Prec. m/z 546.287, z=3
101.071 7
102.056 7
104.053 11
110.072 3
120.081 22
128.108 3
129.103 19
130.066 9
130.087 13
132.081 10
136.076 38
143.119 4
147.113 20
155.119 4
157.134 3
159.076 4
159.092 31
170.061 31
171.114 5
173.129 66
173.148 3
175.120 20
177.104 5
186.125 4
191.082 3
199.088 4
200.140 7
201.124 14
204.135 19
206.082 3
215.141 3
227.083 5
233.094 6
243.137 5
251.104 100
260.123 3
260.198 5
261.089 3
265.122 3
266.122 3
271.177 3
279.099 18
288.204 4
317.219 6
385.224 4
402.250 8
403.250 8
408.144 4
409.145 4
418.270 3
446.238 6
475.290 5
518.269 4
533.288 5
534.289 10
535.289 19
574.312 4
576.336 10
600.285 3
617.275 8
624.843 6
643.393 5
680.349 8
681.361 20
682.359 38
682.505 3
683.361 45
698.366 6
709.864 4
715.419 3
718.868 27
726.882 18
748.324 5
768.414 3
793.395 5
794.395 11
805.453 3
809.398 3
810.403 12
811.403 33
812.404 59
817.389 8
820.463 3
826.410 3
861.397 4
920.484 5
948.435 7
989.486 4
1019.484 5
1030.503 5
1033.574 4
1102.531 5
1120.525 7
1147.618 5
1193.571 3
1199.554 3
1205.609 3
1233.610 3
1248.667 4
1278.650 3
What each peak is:
- y1 +K, 147.113
- y2 +G, 204.135
- y3 +L, 317.219
- y4 +T, 418.270
- y5 +G, 475.290
- y6 +T, 576.336
- y8 +MI, 820.463
- y13(2+), 718.868
- b2 +TV, 201.124
- b7, 817.389
- b8 +M, 948.435
- y1-H2O, 129.103
- y1-NH3, 130.087
- y2-H2O, 186.125
- y13-H2O(2+), 709.864
- a2, 173.129
- internal TGT, 260.123
- imm. M, 104.053
Leading candidate: TVMDRVDMITGTLGK (prob. 99%)
Modified residues: none
Molecular formula: C68H121N19O23S2
Theoretical neutral mass: 1635.8324 Da
Source protein: 5-aminolevulinate synthase, mitochondrial (HEM1, P09950)
Position in protein: 323-337
Taxon: Saccharomyces cerevisiae
Observed mass: 1635.839 Da
Order taken from the database: T1-V2, M3-D7

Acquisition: The sample material stems from Saccharomyces cerevisiae. Sample conditions: material: mitochondria; genotype: wild type; method: Orbitrap Exploris 480, DDA positive mode. The proteins were cleaved with trypsin. Fragmentation was done with HCD.